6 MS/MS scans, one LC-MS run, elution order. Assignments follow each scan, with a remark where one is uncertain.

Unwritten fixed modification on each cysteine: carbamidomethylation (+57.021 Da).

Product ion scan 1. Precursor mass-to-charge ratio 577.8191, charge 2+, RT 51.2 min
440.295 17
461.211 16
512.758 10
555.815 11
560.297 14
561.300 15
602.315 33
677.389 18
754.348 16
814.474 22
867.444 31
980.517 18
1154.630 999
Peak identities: 677.389 -> y5 | 754.348 -> b6 | 867.444 -> b7 | 980.517 -> b8 | 461.211 -> b4-NH3 | 1154.630 -> precursor
Suggested sequence: TGYRFEILR [probable]
Explained intensity: 90%
Order not shown by the fragments: T1-R4, F5-E6

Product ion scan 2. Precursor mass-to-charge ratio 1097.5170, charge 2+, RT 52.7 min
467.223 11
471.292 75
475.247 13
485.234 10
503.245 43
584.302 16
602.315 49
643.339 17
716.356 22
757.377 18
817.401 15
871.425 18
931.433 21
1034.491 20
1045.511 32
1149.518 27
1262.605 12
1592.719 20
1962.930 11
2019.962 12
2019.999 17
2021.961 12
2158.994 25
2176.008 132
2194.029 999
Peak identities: 471.292 -> y4 | 643.339 -> y6 | 757.377 -> y7 | 871.425 -> y8 | 1034.491 -> y9 | 1149.518 -> y10 | 1262.605 -> y11 | 1592.719 -> y14 | 1962.930 -> y18 | 2019.962 -> y19 | 503.245 -> b6 | 602.315 -> b7 | 716.356 -> b8 | 817.401 -> b9 | 1045.511 -> b11 | 485.234 -> b6-H2O | 584.302 -> b7-H2O | 475.247 -> a6 | 2194.029 -> precursor
Suggested sequence: SSGTGIVNTDIDYNNGDPNIK [confident]
Explained intensity: 87%
Order not shown by the fragments: T4-I6, G16-D17, P18-K21

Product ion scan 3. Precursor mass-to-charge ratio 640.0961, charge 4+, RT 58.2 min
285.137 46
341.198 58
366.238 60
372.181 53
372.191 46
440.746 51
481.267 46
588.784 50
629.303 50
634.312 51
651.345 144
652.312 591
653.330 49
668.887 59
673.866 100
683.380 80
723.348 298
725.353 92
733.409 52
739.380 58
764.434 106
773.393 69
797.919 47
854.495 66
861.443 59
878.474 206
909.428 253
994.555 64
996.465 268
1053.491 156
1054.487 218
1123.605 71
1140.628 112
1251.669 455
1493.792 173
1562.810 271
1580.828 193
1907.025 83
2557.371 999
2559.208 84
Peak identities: 651.345 -> y5 | 764.434 -> y6 | 878.474 -> y7 | 1123.605 -> b9 | 1251.669 -> b10 | 1493.792 -> b12 | 1580.828 -> b13 | 1907.025 -> b16 | 634.312 -> y5-NH3 | 861.443 -> y7-NH3 | 773.393 -> y13-H2O²⁺ | 1562.810 -> b13-H2O | 2557.371 -> precursor
Suggested sequence: RPIKEEQIEQLESVNLNFDKK [probable]
Explained intensity: 48%
Order not shown by the fragments: R1-E9, L11-E12, N17-K21
Likely also present: NLGSWAPMYGGK [z=2] - 629.303 -> b6 | 652.312 -> y6 | 723.348 -> y7 | 909.428 -> y8 | 996.465 -> y9

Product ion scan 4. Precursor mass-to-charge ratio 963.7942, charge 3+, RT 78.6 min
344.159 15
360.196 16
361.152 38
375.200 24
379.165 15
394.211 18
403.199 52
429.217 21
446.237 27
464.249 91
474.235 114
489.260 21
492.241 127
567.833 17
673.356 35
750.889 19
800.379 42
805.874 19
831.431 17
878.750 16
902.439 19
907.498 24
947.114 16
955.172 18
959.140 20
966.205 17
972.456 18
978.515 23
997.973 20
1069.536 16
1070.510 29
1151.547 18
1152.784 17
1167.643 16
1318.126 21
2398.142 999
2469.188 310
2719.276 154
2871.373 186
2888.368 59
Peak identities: 489.260 -> y8²⁺ | 1069.536 -> y18²⁺ | 2398.142 -> y20 | 2469.188 -> y21 | 2719.276 -> y23 | 492.241 -> b5 | 403.199 -> b4-H2O | 474.235 -> b5-H2O | 464.249 -> a5 | 673.356 -> int. PYADLI
Suggested sequence: GLSYAPYADLIWMETSNPDLDYARK [possible]

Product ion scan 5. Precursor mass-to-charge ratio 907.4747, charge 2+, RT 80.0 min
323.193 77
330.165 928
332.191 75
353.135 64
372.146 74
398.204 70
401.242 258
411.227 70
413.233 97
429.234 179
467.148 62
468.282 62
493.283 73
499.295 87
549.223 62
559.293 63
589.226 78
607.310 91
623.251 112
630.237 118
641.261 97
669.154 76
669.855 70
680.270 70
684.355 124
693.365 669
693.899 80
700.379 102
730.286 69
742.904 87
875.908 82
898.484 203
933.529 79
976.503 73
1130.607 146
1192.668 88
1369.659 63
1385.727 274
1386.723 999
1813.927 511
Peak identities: 1130.607 -> y9 | 1385.727 -> y12 | 693.365 -> y12²⁺ | 742.904 -> y13²⁺ | 330.165 -> b3 | 429.234 -> b4 | 684.355 -> b7 | 411.227 -> b4-H2O | 401.242 -> a4 | 898.484 -> precursor-H2O²⁺
Suggested sequence: TLDVPGTGVFQYITFR [possible]

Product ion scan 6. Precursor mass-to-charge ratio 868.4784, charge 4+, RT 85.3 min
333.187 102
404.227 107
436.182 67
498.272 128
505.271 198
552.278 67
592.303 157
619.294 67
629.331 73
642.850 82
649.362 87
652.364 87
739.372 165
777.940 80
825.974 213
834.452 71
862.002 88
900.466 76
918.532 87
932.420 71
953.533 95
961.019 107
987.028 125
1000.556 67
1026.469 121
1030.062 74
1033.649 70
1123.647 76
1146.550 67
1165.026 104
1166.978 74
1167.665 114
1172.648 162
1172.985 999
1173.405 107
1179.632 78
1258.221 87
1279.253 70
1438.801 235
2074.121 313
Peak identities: 333.187 -> y3 | 404.227 -> y4 | 505.271 -> y5 | 592.303 -> y6 | 739.372 -> y7 | 1438.801 -> b14 | 825.974 -> b16²⁺ | 498.272 -> b10-NH3²⁺ | 1179.632 -> b12-H2O | 1258.221 -> b25-NH3²⁺
Suggested sequence: GILVSGIEDKNAQLLVLAINQALASEAFSTAGTR [possible]

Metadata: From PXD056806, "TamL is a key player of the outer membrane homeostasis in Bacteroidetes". Sample origin: Flavobacterium johnsoniae. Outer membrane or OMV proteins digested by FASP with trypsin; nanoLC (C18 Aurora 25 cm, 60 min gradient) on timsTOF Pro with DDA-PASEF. Sample conditions: medium: CYE medium. Protease for the digest: trypsin. Instrument for these spectra: timsTOF Pro.